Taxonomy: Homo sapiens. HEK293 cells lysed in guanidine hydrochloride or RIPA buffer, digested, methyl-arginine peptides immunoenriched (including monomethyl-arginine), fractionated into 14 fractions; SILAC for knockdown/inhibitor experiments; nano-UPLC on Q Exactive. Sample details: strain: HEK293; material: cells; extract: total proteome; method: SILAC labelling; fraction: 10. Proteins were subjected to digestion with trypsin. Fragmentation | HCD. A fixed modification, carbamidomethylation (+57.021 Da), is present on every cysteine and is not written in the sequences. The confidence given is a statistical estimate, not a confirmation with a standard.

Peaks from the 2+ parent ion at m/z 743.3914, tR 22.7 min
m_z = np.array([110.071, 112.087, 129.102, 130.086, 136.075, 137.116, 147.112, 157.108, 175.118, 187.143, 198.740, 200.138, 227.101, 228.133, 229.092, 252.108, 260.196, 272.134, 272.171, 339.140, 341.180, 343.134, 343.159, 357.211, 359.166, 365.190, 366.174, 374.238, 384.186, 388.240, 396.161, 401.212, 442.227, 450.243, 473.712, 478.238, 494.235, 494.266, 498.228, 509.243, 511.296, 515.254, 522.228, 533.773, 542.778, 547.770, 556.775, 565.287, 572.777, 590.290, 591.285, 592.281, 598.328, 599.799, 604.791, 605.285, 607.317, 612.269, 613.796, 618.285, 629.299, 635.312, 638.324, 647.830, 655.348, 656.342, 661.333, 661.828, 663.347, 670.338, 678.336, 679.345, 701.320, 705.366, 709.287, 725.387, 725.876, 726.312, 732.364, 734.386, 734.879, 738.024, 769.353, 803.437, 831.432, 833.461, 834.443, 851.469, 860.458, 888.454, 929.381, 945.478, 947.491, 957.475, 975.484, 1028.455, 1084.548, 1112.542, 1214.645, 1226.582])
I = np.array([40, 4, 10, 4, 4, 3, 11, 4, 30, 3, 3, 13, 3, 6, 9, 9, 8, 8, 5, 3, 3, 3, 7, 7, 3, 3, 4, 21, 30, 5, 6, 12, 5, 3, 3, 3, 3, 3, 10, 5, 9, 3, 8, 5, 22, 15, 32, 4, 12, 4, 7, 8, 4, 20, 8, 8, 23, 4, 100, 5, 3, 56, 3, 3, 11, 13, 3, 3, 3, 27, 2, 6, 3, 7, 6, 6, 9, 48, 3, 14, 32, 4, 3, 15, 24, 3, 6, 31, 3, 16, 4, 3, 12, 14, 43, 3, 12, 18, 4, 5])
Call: RDSYLPVGSHNLK
Assignment confidence: high
Mods: none
Formula: C65H104N20O20
Precursor error: -3.6 ppm
Backbone bonds with an ion: 11 of 12
Protein match: DNA polymerase epsilon catalytic subunit A (POLE, Q07864)
Peak labels:
imm H	110.07
imm R-NH3	112.09
y1-H2O+	129.10
y1-NH3+	130.09
imm Y	136.08
y1+	147.11
int(NL-CO)	200.14
int(NL)	228.13
int(HN)	252.11
y2+	260.20
b2+	272.13
int(SHN)	339.14
int(PVGS)	341.18
y3-NH3+	357.21
b3+	359.17
int(HNL)	365.19
y3+	374.24
int(GSHN)	396.16
int(PVGSH)	478.24
a4+	494.24
y4-NH3+	494.27
y4+	511.30
b4+	522.23
b10-H2O++	547.77
b10++	556.78
int(PVGSHN)	592.28
y5+	598.33
b11-H2O++	604.79
b11-NH3++	605.29
a5+	607.32
b11++	613.80
b5-NH3+	618.29
b5+	635.31
y6-NH3+	638.32
y6+	655.35
b12-H2O++	661.33
b12-NH3++	661.83
b12++	670.34
b6+	732.36
precursor-H2O++	734.39
precursor-NH3++	734.88
a7+	803.44
b7+	831.43
y8-H2O+	833.46
y8-NH3+	834.44
y8+	851.47
a8+	860.46
b8+	888.45
a9+	947.49
b9-H2O+	957.48
b9+	975.48
a10+	1084.55
b10+	1112.54
y11+	1214.65
b11+	1226.58